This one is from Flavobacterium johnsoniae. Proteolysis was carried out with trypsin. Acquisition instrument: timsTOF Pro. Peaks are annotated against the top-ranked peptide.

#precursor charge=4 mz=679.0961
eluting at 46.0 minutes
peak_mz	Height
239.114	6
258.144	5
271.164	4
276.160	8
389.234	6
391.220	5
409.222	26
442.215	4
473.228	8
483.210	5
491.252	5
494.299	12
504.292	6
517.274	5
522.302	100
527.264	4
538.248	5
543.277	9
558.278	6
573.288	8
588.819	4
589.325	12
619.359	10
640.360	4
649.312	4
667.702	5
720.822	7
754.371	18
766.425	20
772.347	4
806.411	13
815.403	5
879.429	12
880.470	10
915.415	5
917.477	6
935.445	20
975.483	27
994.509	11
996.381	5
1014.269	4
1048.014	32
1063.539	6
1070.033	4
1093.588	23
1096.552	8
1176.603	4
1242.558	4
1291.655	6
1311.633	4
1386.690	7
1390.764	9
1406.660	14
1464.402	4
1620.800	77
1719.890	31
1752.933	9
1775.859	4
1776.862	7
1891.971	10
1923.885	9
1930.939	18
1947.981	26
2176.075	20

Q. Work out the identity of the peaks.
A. 276.16 y_2 +EK; 389.23 y_3 +I; 806.41 y_7; 935.45 y_8 +E; 1063.54 y_9 +K; 588.82 y_10^2 +I; 1291.66 y_11 +D; 1406.66 y_12 +D; 754.37 y_13^2 +T; 1620.80 y_14 +I; 1719.89 y_15 +V; 917.48 y_16^2 +N; 1947.98 y_18 +GG; 1048.01 y_19^2 +F; 1096.55 y_20^2 +P; 239.11 b_2 +HT; 409.22 b_4 +AV; 522.30 b_5 +I; 619.36 b_6 +P; 766.43 b_7 +F; 880.47 b_9 +GG; 994.51 b_10 +N; 1093.59 b_11 +V; 258.14 y_2-H2O; 1930.94 y_18-NH3; 504.29 b_5-H2O

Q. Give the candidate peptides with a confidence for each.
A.
* HTAVIPFGGNVITDDIKEGC(+57.02)SIIEK	fairly confident

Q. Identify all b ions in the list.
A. b2, b4, b5, b6, b7, b9, b10 and b11.

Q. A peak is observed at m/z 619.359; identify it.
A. The signal at m/z 619.359 is annotated b_6: the first 6 residues (HTAVIP), charge 1+.